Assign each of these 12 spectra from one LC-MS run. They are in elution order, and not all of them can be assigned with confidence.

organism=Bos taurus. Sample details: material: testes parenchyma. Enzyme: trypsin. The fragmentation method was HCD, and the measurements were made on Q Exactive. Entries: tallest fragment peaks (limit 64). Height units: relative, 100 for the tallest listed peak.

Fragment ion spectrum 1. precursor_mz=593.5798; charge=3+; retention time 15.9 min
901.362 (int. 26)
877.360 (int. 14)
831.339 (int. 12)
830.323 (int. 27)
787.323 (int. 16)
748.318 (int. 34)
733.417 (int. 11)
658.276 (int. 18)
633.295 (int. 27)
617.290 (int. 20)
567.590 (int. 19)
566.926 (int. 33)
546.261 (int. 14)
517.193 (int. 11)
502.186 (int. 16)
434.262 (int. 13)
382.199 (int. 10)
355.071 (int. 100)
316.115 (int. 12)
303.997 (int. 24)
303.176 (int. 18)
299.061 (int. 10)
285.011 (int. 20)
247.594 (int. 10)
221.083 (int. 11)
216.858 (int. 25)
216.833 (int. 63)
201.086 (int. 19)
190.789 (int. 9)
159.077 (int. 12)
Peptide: DDQRDAEAEDSDQAGR selected as M+1
Match confidence: 90%
Theoretical neutral mass: 1776.7147 Da | Measured neutral mass: 1777.718 Da (M+1 peak)
Peak annotations:
y3	303.176
y5	546.261
y6	633.295
y7	748.318
y8	877.360
b7	830.323
b8	901.362
int DAE	316.115

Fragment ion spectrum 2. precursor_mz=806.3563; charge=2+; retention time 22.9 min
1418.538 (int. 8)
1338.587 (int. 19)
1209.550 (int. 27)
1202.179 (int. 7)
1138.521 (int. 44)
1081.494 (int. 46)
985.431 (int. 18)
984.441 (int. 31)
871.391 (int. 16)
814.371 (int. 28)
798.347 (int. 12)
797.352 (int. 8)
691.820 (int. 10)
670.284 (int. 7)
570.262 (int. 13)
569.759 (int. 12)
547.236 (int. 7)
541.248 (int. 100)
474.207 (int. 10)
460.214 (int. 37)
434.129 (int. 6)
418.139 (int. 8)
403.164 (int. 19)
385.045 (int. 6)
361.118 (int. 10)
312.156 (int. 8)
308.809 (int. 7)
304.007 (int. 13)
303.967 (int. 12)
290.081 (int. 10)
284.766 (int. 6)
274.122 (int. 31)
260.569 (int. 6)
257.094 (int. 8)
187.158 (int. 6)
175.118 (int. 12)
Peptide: IC(+57.02)EAGPP(+15.99)GPP(+15.99)GSP(+15.99)GDR
Match confidence: 70%
Not ruled out: another sequence or form [30%]
Measured neutral mass: 1610.698 Da
Peak annotations:
y1	175.118
y4	460.214
y8	814.371
y9	871.391
y10	984.441
y11	1081.494
y11^2	541.248
y12	1138.521
y12^2	569.759
y13	1209.550
y14	1338.587
b2	274.122
b3	403.164
b4	474.207
b8	798.347
prec-H2O^2	797.352
int C(+57.02)E	290.081
int C(+57.02)EA	361.118
int C(+57.02)EAG	418.139
y12^2 isotope	570.262

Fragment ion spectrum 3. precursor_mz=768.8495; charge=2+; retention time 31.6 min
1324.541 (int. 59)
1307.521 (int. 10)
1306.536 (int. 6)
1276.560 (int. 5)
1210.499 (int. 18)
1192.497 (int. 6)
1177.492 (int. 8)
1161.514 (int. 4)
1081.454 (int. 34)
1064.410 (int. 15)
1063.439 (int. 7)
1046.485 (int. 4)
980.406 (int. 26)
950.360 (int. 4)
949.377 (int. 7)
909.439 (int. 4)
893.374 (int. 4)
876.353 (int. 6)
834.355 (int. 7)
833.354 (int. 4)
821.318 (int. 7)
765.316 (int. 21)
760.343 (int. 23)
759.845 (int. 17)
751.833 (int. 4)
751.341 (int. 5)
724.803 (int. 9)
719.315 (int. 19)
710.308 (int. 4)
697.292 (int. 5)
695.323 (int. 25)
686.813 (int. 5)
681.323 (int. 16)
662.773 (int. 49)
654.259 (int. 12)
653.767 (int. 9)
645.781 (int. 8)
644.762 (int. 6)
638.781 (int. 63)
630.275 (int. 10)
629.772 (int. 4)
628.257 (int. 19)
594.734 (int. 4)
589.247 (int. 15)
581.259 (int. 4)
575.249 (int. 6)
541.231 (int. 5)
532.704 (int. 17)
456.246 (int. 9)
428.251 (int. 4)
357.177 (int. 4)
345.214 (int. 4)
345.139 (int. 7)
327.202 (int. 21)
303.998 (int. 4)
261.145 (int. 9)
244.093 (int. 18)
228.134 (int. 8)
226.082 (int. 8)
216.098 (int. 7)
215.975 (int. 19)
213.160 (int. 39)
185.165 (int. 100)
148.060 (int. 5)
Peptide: VINETSQHHDDLE
Match confidence: 99%
Theoretical neutral mass: 1535.6852 Da | Precursor mass error: -0.5 ppm | Measured neutral mass: 1535.684 Da
Peak annotations:
y1	148.060
y2	261.145
y5	628.257
y6	765.316
y7	893.374
y8	980.406
y9	1081.454
y9^2	541.231
y10	1210.499
y11	1324.541
y11^2	662.773
y12^2	719.315
b2	213.160
b3	327.202
b4	456.246
b8	909.439
b11	1276.560
b11^2	638.781
b12^2	695.323
y7-NH3	876.353
y9-H2O	1063.439
y11-H2O	1306.536
y11-NH3	1307.521
y11-H2O^2	653.767
y11-NH3^2	654.259
y12-H2O^2	710.308
b11-H2O^2	629.772
b12-NH3^2	686.813
a2	185.165
a4	428.251
prec-H2O^2	759.845
prec-NH3^2	760.343
int SQ	216.098
int NE-H2O	226.082
int IN	228.134
int NE	244.093
int NET	345.139
int INE	357.177

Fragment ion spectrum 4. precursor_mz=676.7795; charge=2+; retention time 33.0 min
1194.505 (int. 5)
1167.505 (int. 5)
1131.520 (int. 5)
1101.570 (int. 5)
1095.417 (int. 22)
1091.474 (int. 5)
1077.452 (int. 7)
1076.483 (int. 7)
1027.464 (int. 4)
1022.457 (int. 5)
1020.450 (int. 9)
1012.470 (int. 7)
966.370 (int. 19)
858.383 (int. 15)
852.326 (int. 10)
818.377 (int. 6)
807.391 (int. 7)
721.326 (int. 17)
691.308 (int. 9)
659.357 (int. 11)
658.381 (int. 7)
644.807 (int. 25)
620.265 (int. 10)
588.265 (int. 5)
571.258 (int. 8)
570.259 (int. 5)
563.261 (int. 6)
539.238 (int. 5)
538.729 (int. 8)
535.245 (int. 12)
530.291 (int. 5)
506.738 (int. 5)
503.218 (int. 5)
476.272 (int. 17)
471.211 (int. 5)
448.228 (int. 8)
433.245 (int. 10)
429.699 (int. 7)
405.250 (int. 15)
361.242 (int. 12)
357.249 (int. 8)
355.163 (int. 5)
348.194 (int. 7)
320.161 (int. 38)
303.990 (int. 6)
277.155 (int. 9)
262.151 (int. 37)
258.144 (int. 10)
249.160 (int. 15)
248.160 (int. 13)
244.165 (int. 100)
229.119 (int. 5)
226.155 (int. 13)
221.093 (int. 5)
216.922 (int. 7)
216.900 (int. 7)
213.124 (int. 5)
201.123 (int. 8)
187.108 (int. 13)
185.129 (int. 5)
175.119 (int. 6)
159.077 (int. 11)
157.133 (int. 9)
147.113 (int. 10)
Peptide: SAVENC(+57.02)Q(+0.98)DSWR
Match confidence: 50%
Not ruled out: SAVEN(+0.98)C(+57.02)QDSWR [40%]
Positional isomers that this scan does not fully resolve.
Measured neutral mass: 1351.544 Da
Peak annotations (best match):
y1	175.119
y3	448.228
y4	563.261
y6	852.326
y7	966.370
y8	1095.417
y9	1194.505
b2	159.077
b3	258.144

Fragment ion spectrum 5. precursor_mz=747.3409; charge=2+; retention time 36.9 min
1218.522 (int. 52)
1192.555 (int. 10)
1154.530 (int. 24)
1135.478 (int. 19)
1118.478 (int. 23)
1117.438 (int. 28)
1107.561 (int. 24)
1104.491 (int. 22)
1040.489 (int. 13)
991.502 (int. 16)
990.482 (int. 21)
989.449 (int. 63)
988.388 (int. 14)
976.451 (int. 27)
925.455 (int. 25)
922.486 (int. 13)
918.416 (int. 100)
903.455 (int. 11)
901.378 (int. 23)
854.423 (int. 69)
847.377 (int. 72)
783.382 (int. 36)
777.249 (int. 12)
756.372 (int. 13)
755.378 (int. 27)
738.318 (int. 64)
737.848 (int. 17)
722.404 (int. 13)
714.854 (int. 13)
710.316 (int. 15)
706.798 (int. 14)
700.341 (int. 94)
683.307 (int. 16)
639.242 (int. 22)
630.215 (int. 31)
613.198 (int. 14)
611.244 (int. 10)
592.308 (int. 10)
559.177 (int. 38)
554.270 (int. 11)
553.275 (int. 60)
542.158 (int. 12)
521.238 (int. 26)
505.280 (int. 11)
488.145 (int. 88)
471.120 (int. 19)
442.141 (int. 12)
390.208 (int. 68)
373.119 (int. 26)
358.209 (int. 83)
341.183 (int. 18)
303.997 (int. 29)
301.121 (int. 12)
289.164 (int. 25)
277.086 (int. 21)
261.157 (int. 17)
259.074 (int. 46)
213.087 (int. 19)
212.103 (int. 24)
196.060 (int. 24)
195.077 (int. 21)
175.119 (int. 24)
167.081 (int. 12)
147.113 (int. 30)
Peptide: AGEEDHVYSFPNK selected as M+1
Match confidence: 99%
Theoretical neutral mass: 1491.6630 Da | Measured neutral mass: 1492.667 Da (M+1 peak)
Peak annotations:
y1	147.113
y2	261.157
y3	358.209
y4	505.280
y5	592.308
y6	755.378
y8	991.502
b6	639.242
b7	738.318
b8	901.378
b9	988.388
b10	1135.478
y3-NH3	341.183
y10-NH3	1218.522
a6	611.244
a7	710.316
prec-H2O^2	737.848

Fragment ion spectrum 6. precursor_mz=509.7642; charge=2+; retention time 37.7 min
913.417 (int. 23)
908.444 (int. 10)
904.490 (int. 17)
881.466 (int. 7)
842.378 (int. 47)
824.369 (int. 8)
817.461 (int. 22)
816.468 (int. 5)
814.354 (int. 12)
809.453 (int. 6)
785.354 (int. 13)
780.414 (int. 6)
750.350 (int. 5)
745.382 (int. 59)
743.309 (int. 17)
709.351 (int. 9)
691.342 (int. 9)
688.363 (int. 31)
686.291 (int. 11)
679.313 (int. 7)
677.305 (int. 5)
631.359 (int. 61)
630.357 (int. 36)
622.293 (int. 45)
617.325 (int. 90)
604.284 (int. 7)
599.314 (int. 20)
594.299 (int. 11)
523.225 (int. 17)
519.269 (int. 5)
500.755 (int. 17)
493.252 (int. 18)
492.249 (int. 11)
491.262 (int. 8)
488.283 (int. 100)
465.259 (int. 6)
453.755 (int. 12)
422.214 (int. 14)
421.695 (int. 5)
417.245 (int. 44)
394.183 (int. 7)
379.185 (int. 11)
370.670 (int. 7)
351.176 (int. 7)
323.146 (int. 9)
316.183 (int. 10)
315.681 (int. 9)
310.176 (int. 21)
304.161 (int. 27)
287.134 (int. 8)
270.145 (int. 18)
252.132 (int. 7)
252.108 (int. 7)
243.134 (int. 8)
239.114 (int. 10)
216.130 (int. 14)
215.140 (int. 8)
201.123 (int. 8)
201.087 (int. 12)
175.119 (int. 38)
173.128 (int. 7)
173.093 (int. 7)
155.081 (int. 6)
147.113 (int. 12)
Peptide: HTLLEDYK
Match confidence: 30%
Not ruled out: another sequence or form [70%]
Measured neutral mass: 1017.514 Da
Peak annotations:
y1	147.113
y2	310.176
y6	780.414
y7	881.466
b2	239.114
b6	709.351
b6-H2O	691.342
prec-H2O^2	500.755

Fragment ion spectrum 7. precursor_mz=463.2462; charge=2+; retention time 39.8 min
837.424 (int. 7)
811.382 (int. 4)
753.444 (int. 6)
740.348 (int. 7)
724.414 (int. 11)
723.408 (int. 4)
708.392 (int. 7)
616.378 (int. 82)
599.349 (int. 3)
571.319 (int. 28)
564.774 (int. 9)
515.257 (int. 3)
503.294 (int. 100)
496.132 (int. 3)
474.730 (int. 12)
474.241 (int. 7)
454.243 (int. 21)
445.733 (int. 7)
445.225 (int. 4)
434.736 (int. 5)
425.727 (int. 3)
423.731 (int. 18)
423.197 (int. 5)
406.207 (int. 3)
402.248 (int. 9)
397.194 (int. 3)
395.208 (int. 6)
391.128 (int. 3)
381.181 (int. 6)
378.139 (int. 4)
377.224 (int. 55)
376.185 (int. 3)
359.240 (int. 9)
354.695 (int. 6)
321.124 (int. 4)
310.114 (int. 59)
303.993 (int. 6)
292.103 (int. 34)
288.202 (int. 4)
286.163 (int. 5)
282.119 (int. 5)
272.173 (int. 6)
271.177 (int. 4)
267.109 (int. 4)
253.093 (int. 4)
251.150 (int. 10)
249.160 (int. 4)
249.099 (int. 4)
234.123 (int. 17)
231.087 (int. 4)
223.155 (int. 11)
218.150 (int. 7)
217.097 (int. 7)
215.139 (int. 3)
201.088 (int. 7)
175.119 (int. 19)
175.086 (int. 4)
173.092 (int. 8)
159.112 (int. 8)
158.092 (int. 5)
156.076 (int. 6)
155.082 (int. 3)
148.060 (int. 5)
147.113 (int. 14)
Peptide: GDHITNLR
Match confidence: 90%
Not ruled out: GDHLTNLR [10%]
Leucine and isoleucine cannot be told apart here.
Theoretical neutral mass: 924.4777 Da | Precursor mass error: +0.1 ppm | Measured neutral mass: 924.478 Da
Peak annotations (best match):
y1	175.119
y2	288.202
y3	402.248
y4	503.294
y5	616.378
y6	753.444
y6^2	377.224
y7^2	434.736
b3	310.114
b4	423.197
b7^2	376.185
y1-NH3	158.092
y2-NH3	271.177
y5-NH3	599.349
y7-H2O^2	425.727
b3-H2O	292.103
a3	282.119
prec-H2O^2	454.243
int IT	215.139
int HI-CO	223.155
int HI	251.150
int DH	253.093

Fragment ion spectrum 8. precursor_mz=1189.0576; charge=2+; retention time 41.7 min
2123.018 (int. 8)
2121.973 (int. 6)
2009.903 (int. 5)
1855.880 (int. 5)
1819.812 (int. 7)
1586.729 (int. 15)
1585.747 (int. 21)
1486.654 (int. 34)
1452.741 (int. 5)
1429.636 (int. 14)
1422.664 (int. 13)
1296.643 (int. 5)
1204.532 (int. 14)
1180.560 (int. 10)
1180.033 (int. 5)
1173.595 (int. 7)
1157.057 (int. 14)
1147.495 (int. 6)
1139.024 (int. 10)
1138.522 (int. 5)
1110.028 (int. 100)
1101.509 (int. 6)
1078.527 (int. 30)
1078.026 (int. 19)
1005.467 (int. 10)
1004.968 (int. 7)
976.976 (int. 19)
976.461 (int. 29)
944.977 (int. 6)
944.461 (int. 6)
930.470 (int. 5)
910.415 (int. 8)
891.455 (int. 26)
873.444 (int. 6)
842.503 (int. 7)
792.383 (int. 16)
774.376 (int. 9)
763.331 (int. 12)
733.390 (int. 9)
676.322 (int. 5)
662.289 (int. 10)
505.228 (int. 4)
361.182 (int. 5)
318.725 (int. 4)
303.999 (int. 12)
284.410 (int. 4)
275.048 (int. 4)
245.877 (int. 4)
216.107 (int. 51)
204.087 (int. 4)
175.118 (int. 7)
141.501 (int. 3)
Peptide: TGPP(+15.99)GPP(+15.99)GVVGPQGPTGETGPM(+15.99)GER
Match confidence: 50%
Not ruled out: TGPP(+15.99)GPP(+15.99)GVVGPQGPTGETGP(+15.99)MGER [20%]; another sequence or form [30%]
Positional isomers that this scan does not fully resolve.
Measured neutral mass: 2376.101 Da
Peak annotations (best match):
y1	175.118
y3	361.182
y6	662.289
y7	763.331
y11	1147.495
y12	1204.532
y14	1429.636
y15	1486.654
y16	1585.747
y20^2	976.461
y21^2	1004.968
y22	2121.973
y23^2	1110.028
y24^2	1138.522
b9	792.383
b10	891.455
b13	1173.595
y15-CH4SO	1422.664
y20-CH4SO^2	944.461
y23-CH4SO^2	1078.026
y23-NH3^2	1101.509
b9-H2O	774.376
b10-H2O	873.444
b11-H2O	930.470
prec-CH4SO^2	1157.057
prec-H2O^2	1180.033
prec-NH3^2	1180.560
y21^2 isotope	1005.467
y23-CH4SO^2 isotope	1078.527
y24^2 isotope	1139.024

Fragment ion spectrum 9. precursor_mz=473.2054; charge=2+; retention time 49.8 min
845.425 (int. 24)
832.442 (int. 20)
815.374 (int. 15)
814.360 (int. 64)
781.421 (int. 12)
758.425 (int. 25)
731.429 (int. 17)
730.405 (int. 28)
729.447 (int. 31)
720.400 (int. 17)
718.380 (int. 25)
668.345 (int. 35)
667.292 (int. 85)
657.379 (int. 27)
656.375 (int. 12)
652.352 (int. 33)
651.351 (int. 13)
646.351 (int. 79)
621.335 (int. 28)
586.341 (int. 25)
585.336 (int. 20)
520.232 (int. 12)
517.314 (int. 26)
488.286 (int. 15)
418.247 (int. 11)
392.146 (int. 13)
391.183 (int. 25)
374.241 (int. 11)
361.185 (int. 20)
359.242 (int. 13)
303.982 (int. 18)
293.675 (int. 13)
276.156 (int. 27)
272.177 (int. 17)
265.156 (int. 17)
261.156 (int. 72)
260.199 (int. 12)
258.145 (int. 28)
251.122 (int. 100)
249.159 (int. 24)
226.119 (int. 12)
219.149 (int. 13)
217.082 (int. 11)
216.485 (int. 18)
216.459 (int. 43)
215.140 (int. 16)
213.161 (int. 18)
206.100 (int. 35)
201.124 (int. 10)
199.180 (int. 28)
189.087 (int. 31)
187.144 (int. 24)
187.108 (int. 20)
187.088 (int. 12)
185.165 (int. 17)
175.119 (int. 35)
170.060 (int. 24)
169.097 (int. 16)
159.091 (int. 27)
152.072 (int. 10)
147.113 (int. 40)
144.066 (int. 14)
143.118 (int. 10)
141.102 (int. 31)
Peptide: MFFEDEK
Match confidence: 99%
Theoretical neutral mass: 944.3950 Da | Precursor mass error: +1.3 ppm | Measured neutral mass: 944.396 Da
Peak annotations:
y1	147.113
y2	276.156
y3	391.183
y4	520.232
y5	667.292
y6	814.360
y2-H2O	258.145
a2	251.122
int FED	392.146

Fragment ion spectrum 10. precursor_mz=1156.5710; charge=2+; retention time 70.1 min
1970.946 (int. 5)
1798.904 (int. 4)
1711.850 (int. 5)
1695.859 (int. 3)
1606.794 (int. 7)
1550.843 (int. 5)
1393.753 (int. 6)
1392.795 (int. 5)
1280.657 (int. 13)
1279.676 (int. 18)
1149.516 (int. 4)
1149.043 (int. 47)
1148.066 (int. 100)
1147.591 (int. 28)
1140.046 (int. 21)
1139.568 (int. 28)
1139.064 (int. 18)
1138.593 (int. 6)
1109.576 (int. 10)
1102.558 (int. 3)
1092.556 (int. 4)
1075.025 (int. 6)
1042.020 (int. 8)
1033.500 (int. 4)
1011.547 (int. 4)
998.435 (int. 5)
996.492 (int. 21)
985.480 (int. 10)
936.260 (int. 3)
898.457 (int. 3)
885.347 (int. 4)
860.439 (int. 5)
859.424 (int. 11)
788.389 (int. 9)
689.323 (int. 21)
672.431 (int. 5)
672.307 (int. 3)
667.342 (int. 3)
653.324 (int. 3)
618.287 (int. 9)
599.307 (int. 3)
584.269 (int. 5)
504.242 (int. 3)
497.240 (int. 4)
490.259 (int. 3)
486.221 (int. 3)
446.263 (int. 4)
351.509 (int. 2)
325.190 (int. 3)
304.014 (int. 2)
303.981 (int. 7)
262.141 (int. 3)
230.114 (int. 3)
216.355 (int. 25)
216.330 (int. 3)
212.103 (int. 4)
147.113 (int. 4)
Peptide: no confident match
Measured neutral mass: 2311.127 Da

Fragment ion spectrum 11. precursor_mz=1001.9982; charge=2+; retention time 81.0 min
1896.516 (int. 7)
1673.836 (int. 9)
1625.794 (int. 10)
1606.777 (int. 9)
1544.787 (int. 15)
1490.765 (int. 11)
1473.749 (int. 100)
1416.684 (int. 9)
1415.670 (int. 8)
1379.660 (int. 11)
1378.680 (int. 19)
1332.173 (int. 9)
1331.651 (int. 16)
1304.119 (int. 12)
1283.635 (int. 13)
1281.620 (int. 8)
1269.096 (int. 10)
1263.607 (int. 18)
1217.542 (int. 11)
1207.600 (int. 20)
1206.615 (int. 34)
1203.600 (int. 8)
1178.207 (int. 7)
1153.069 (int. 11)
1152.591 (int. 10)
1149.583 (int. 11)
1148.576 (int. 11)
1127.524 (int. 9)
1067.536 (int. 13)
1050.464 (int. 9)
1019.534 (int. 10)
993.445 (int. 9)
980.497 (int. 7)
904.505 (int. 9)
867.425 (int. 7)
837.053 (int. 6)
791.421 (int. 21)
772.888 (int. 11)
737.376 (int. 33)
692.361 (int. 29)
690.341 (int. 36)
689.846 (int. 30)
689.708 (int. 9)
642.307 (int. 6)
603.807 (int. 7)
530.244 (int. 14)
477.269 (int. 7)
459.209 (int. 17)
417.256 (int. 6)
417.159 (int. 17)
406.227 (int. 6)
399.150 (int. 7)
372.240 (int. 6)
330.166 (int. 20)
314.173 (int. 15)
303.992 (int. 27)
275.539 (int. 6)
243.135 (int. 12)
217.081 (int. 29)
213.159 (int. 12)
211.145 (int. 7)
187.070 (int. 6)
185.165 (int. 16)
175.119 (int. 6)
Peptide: SEIEAPLDEDIVSSTEIR
Match confidence: 99%
Theoretical neutral mass: 2001.9742 Da | Precursor mass error: +3.8 ppm | Measured neutral mass: 2001.982 Da
Peak annotations:
y1	175.119
y6	692.361
y7	791.421
y8	904.505
y9	1019.534
y10	1148.576
y11	1263.607
y13	1473.749
y13^2	737.376
y14	1544.787
y14^2	772.888
y15	1673.836
b2	217.081
b3	330.166
b4	459.209
b5	530.244
int IEA	314.173
y10 isotope	1149.583

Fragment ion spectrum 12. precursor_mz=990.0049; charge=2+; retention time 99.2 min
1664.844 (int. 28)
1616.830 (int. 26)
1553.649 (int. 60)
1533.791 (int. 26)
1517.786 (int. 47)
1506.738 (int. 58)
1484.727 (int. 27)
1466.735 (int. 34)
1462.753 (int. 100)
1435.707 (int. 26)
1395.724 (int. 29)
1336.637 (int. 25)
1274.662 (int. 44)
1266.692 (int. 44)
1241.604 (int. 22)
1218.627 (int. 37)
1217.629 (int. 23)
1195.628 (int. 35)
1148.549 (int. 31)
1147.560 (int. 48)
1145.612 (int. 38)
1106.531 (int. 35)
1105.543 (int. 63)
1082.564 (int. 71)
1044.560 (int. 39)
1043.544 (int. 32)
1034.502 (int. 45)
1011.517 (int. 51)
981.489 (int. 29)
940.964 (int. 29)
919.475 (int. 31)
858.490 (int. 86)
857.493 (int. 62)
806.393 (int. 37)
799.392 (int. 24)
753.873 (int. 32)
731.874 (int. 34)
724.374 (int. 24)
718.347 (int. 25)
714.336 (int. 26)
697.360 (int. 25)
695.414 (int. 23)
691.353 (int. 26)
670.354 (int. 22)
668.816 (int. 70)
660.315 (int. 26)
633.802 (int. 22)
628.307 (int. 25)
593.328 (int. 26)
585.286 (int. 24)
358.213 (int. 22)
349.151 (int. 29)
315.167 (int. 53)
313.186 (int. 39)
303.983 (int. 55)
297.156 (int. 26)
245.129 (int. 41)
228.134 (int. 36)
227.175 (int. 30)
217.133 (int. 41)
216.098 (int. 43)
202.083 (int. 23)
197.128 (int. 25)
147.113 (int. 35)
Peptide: NSLFGSVETWPWQ(+0.98)VLSK
Match confidence: 70%
Not ruled out: another sequence or form [30%]
Measured neutral mass: 1977.995 Da
Peak annotations:
y1	147.113
y7	858.490
y8	1044.560
y9	1145.612
y10	1274.662
y13	1517.786
y14	1664.844
b2	202.083
b3	315.167
b3-H2O	297.156
prec-NH3^2	981.489